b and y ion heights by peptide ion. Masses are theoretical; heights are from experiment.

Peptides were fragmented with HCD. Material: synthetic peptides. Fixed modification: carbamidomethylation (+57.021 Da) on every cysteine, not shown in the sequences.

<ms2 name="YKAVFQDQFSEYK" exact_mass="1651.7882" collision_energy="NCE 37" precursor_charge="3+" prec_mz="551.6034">
<data>
  <Peak mz="147.1128" intensity="0.37" ann="y1"/>
  <Peak mz="292.1656" intensity="0.42" ann="b2"/>
  <Peak mz="305.1734" intensity="0.04" ann="b5²⁺"/>
  <Peak mz="310.1761" intensity="1.00" ann="y2"/>
  <Peak mz="363.2027" intensity="0.22" ann="b3"/>
  <Peak mz="439.2187" intensity="0.16" ann="y3"/>
  <Peak mz="462.2711" intensity="0.28" ann="b4"/>
  <Peak mz="526.2507" intensity="0.63" ann="y4"/>
  <Peak mz="609.3395" intensity="0.12" ann="b5"/>
  <Peak mz="672.3170" intensity="0.04" ann="b11²⁺"/>
  <Peak mz="673.3192" intensity="0.61" ann="y5"/>
  <Peak mz="737.3981" intensity="0.03" ann="b6"/>
  <Peak mz="801.3777" intensity="0.12" ann="y6"/>
  <Peak mz="852.4250" intensity="0.12" ann="b7"/>
  <Peak mz="916.4047" intensity="0.21" ann="y7"/>
  <Peak mz="1044.4633" intensity="0.03" ann="y8"/>
</data>
</ms2>

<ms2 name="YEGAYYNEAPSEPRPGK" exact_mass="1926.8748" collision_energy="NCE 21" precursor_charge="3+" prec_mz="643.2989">
<data>
  <Peak mz="277.6741" intensity="0.02" ann="y5²⁺"/>
  <Peak mz="293.1132" intensity="0.33" ann="b2"/>
  <Peak mz="301.1870" intensity="0.01" ann="y3"/>
  <Peak mz="350.1347" intensity="0.05" ann="b3"/>
  <Peak mz="421.1718" intensity="0.05" ann="b4"/>
  <Peak mz="434.2378" intensity="0.15" ann="y8²⁺"/>
  <Peak mz="469.7563" intensity="0.04" ann="y9²⁺"/>
  <Peak mz="534.2776" intensity="0.01" ann="y10²⁺"/>
  <Peak mz="554.3409" intensity="0.04" ann="y5"/>
  <Peak mz="584.2351" intensity="0.03" ann="b5"/>
  <Peak mz="591.2991" intensity="0.04" ann="y11²⁺"/>
  <Peak mz="672.8307" intensity="0.12" ann="y12²⁺"/>
  <Peak mz="747.2985" intensity="0.02" ann="b6"/>
  <Peak mz="754.3624" intensity="0.18" ann="y13²⁺"/>
  <Peak mz="789.8810" intensity="0.05" ann="y14²⁺"/>
  <Peak mz="818.3917" intensity="1.00" ann="y15²⁺"/>
  <Peak mz="861.3414" intensity="0.02" ann="b7"/>
  <Peak mz="867.4683" intensity="0.16" ann="y8"/>
  <Peak mz="882.9130" intensity="0.11" ann="y16²⁺"/>
  <Peak mz="938.5054" intensity="0.02" ann="y9"/>
  <Peak mz="990.3840" intensity="0.04" ann="b8"/>
  <Peak mz="1061.4210" intensity="0.03" ann="b9"/>
  <Peak mz="1181.5909" intensity="0.01" ann="y11"/>
</data>
</ms2>

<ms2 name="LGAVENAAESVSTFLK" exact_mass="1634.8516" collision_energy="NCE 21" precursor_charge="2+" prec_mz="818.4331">
<data>
  <Peak mz="147.1128" intensity="0.15" ann="y1"/>
  <Peak mz="171.1128" intensity="0.08" ann="b2"/>
  <Peak mz="242.1499" intensity="0.36" ann="b3"/>
  <Peak mz="260.1969" intensity="0.16" ann="y2"/>
  <Peak mz="341.2183" intensity="0.42" ann="b4"/>
  <Peak mz="407.2653" intensity="0.15" ann="y3"/>
  <Peak mz="470.2609" intensity="0.35" ann="b5"/>
  <Peak mz="508.3130" intensity="0.18" ann="y4"/>
  <Peak mz="583.8062" intensity="0.01" ann="y11²⁺"/>
  <Peak mz="584.3038" intensity="0.17" ann="b6"/>
  <Peak mz="595.3450" intensity="0.47" ann="y5"/>
  <Peak mz="648.3275" intensity="0.05" ann="y12²⁺"/>
  <Peak mz="655.3409" intensity="0.32" ann="b7"/>
  <Peak mz="694.4134" intensity="0.16" ann="y6"/>
  <Peak mz="697.8618" intensity="0.18" ann="y13²⁺"/>
  <Peak mz="726.3781" intensity="0.17" ann="b8"/>
  <Peak mz="733.3803" intensity="0.12" ann="y14²⁺"/>
  <Peak mz="761.8910" intensity="0.09" ann="y15²⁺"/>
  <Peak mz="781.4454" intensity="0.51" ann="y7"/>
  <Peak mz="855.4207" intensity="0.20" ann="b9"/>
  <Peak mz="910.4880" intensity="0.57" ann="y8"/>
  <Peak mz="942.4527" intensity="0.06" ann="b10"/>
  <Peak mz="981.5251" intensity="1.00" ann="y9"/>
  <Peak mz="1041.5211" intensity="0.08" ann="b11"/>
  <Peak mz="1052.5623" intensity="0.40" ann="y10"/>
  <Peak mz="1128.5531" intensity="0.05" ann="b12"/>
  <Peak mz="1166.6052" intensity="0.63" ann="y11"/>
  <Peak mz="1229.6008" intensity="0.03" ann="b13"/>
  <Peak mz="1295.6478" intensity="0.71" ann="y12"/>
  <Peak mz="1376.6692" intensity="0.04" ann="b14"/>
  <Peak mz="1394.7162" intensity="0.07" ann="y13"/>
  <Peak mz="1465.7533" intensity="0.02" ann="y14"/>
  <Peak mz="1489.7533" intensity="0.05" ann="b15"/>
</data>
</ms2>

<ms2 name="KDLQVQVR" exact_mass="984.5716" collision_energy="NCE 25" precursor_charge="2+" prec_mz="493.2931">
<data>
  <Peak mz="175.1190" intensity="0.27" ann="y1"/>
  <Peak mz="244.1292" intensity="0.21" ann="b2"/>
  <Peak mz="274.1874" intensity="0.07" ann="y2"/>
  <Peak mz="357.2133" intensity="0.12" ann="b3"/>
  <Peak mz="402.2459" intensity="0.23" ann="y3"/>
  <Peak mz="501.3144" intensity="0.34" ann="y4"/>
  <Peak mz="584.3402" intensity="0.07" ann="b5"/>
  <Peak mz="629.3729" intensity="0.29" ann="y5"/>
  <Peak mz="712.3988" intensity="0.04" ann="b6"/>
  <Peak mz="742.4570" intensity="0.57" ann="y6"/>
  <Peak mz="811.4672" intensity="0.06" ann="b7"/>
  <Peak mz="857.4839" intensity="1.00" ann="y7"/>
</data>
</ms2>

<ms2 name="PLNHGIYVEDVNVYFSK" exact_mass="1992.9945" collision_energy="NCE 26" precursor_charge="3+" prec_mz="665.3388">
<data>
  <Peak mz="147.1128" intensity="0.05" ann="y1"/>
  <Peak mz="211.1441" intensity="0.03" ann="b2"/>
  <Peak mz="234.1448" intensity="0.22" ann="y2"/>
  <Peak mz="260.1373" intensity="0.05" ann="b5²⁺"/>
  <Peak mz="316.6794" intensity="0.17" ann="b6²⁺"/>
  <Peak mz="325.1870" intensity="0.01" ann="b3"/>
  <Peak mz="379.1976" intensity="0.03" ann="y6²⁺"/>
  <Peak mz="381.2133" intensity="0.28" ann="y3"/>
  <Peak mz="398.2110" intensity="0.65" ann="b7²⁺"/>
  <Peak mz="428.7318" intensity="0.03" ann="y7²⁺"/>
  <Peak mz="447.7452" intensity="0.28" ann="b8²⁺"/>
  <Peak mz="462.2459" intensity="0.05" ann="b4"/>
  <Peak mz="486.2453" intensity="0.01" ann="y8²⁺"/>
  <Peak mz="512.2665" intensity="0.31" ann="b9²⁺"/>
  <Peak mz="519.2674" intensity="0.14" ann="b5"/>
  <Peak mz="544.2766" intensity="0.54" ann="y4"/>
  <Peak mz="550.7666" intensity="0.01" ann="y9²⁺"/>
  <Peak mz="569.7800" intensity="1.00" ann="b10²⁺"/>
  <Peak mz="600.3008" intensity="0.02" ann="y10²⁺"/>
  <Peak mz="619.3142" intensity="0.10" ann="b11²⁺"/>
  <Peak mz="632.3515" intensity="0.49" ann="b6"/>
  <Peak mz="643.3450" intensity="0.27" ann="y5"/>
  <Peak mz="676.3357" intensity="0.20" ann="b12²⁺"/>
  <Peak mz="681.8325" intensity="0.03" ann="y11²⁺"/>
  <Peak mz="725.8699" intensity="0.10" ann="b13²⁺"/>
  <Peak mz="757.3879" intensity="0.85" ann="y6"/>
  <Peak mz="795.4148" intensity="0.72" ann="b7"/>
  <Peak mz="807.4016" intensity="0.01" ann="b14²⁺"/>
  <Peak mz="856.4564" intensity="0.26" ann="y7"/>
  <Peak mz="880.9358" intensity="0.01" ann="b15²⁺"/>
  <Peak mz="892.4361" intensity="0.02" ann="y15²⁺"/>
  <Peak mz="894.4832" intensity="0.29" ann="b8"/>
  <Peak mz="924.4518" intensity="0.01" ann="b16²⁺"/>
  <Peak mz="948.9781" intensity="0.02" ann="y16²⁺"/>
  <Peak mz="971.4833" intensity="0.58" ann="y8"/>
  <Peak mz="1023.5258" intensity="0.09" ann="b9"/>
  <Peak mz="1100.5259" intensity="0.56" ann="y9"/>
  <Peak mz="1138.5527" intensity="0.30" ann="b10"/>
  <Peak mz="1199.5942" intensity="0.12" ann="y10"/>
  <Peak mz="1237.6212" intensity="0.06" ann="b11"/>
  <Peak mz="1351.6641" intensity="0.03" ann="b12"/>
  <Peak mz="1362.6576" intensity="0.04" ann="y11"/>
</data>
</ms2>

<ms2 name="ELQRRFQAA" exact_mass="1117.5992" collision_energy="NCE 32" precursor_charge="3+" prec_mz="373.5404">
<data>
  <Peak mz="161.0921" intensity="0.24" ann="y2"/>
  <Peak mz="243.1339" intensity="0.03" ann="b2"/>
  <Peak mz="342.2010" intensity="0.21" ann="b5²⁺"/>
  <Peak mz="374.7143" intensity="0.05" ann="y6²⁺"/>
  <Peak mz="438.7436" intensity="0.31" ann="y7²⁺"/>
  <Peak mz="479.7645" intensity="1.00" ann="b7²⁺"/>
  <Peak mz="495.2856" intensity="0.26" ann="y8²⁺"/>
  <Peak mz="515.2831" intensity="0.04" ann="b8²⁺"/>
  <Peak mz="527.2936" intensity="0.03" ann="b4"/>
  <Peak mz="592.3202" intensity="0.02" ann="y5"/>
  <Peak mz="830.4631" intensity="0.02" ann="b6"/>
</data>
</ms2>

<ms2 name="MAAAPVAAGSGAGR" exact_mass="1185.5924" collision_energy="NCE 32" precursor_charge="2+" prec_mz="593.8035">
<data>
  <Peak mz="175.1190" intensity="0.02" ann="y1"/>
  <Peak mz="203.0849" intensity="0.20" ann="b2"/>
  <Peak mz="274.1220" intensity="0.55" ann="b3"/>
  <Peak mz="345.1591" intensity="0.08" ann="b4"/>
  <Peak mz="360.1990" intensity="0.02" ann="y4"/>
  <Peak mz="421.7276" intensity="0.20" ann="y10²⁺"/>
  <Peak mz="442.2119" intensity="0.01" ann="b5"/>
  <Peak mz="447.2310" intensity="0.02" ann="y5"/>
  <Peak mz="457.2462" intensity="0.02" ann="y11²⁺"/>
  <Peak mz="504.2525" intensity="0.11" ann="y6"/>
  <Peak mz="541.2803" intensity="0.02" ann="b6"/>
  <Peak mz="575.2896" intensity="0.13" ann="y7"/>
  <Peak mz="612.3174" intensity="0.01" ann="b7"/>
  <Peak mz="646.3267" intensity="0.26" ann="y8"/>
  <Peak mz="745.3951" intensity="0.08" ann="y9"/>
  <Peak mz="842.4479" intensity="1.00" ann="y10"/>
  <Peak mz="913.4850" intensity="0.09" ann="y11"/>
  <Peak mz="984.5221" intensity="0.10" ann="y12"/>
  <Peak mz="1055.5592" intensity="0.02" ann="y13"/>
</data>
</ms2>